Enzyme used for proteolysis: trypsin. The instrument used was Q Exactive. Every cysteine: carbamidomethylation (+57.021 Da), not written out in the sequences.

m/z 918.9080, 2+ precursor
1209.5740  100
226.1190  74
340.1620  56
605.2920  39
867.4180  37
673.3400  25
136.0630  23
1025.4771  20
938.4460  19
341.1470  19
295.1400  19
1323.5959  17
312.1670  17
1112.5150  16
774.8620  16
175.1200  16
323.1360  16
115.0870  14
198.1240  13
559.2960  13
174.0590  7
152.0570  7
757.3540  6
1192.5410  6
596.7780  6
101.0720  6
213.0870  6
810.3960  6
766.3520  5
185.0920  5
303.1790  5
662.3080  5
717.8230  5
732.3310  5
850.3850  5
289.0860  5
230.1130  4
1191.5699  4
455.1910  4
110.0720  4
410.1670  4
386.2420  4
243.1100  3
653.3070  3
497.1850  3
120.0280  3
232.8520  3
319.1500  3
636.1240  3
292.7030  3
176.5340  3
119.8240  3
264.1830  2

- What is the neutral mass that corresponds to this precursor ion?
  It comes to 1835.801 Da, via (m/z − 1.00728) × 2.

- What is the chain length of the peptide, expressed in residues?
  The peptide has 16 residues.

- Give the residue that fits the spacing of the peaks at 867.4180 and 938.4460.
  The residue mass of alanine (A) is 71.0371, which matches the gap of 71.0280.

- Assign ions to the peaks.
  175.1200 → y1
303.1790 → y2
559.2960 → y4
673.3400 → y5
810.3960 → y6
867.4180 → y7
938.4460 → y8
1025.4771 → y9
1112.5150 → y10
1209.5740 → y11
605.2920 → y11++
1323.5959 → y12
662.3080 → y12++
774.8620 → y14++
174.0590 → b1
289.0860 → b2
850.3850 → y7-NH3
1191.5699 → y11-H2O
1192.5410 → y11-NH3
596.7780 → y11-NH3++
653.3070 → y12-H2O++
717.8230 → y13-NH3++
766.3520 → y14-NH3++
185.0920 → int PS
198.1240 → int PQ-CO
213.0870 → int DP
226.1190 → int PQ
243.1100 → int QN
340.1620 → int PQN
341.1470 → int DPQ
455.1910 → int DPQN
101.0720 → immonium Q
110.0720 → immonium H

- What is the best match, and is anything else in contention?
  (+42.01)-MDPQNPSSAGHNQQQR (prob. 99%)

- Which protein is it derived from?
  CCAAT-binding transcription factor subunit AAB-1 (aab-1, U9W323), residues 1 to 16.

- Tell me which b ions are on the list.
  b1 and b2.